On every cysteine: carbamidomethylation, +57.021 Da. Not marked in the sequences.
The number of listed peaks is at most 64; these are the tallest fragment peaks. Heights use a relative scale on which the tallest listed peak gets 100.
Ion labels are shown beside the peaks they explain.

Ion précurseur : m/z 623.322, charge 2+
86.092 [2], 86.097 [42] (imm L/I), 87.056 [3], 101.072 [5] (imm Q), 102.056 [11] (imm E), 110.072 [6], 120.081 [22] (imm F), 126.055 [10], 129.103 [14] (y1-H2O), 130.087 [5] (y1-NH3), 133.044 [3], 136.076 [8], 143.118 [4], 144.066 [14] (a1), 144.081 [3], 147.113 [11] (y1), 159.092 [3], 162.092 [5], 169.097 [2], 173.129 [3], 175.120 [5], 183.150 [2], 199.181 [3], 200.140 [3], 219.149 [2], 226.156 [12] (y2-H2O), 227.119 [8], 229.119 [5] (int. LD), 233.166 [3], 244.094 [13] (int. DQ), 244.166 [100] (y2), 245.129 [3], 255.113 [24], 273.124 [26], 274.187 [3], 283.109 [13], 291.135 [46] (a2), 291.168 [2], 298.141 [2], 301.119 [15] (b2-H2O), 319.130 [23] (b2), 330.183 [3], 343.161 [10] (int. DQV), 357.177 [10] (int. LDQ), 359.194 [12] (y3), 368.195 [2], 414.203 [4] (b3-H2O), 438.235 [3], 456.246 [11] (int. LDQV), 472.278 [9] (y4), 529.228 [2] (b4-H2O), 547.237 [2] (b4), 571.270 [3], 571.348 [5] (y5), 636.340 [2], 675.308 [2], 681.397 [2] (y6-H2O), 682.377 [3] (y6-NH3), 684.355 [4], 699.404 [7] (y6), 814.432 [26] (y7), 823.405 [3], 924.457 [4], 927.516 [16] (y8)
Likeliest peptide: [+42.0106]-EFLDQVIDPK
Posterior probability: 75%
Measured neutral mass: 1244.629 Da

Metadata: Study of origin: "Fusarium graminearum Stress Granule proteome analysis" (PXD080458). Taxonomy: Fusarium graminearum. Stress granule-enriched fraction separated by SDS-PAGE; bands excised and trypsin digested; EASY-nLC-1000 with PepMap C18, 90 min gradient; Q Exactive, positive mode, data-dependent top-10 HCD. Sample details: extract: stress granule-enriched fraction. The peptides result from digestion with trypsin. Analysis was carried out on Q Exactive.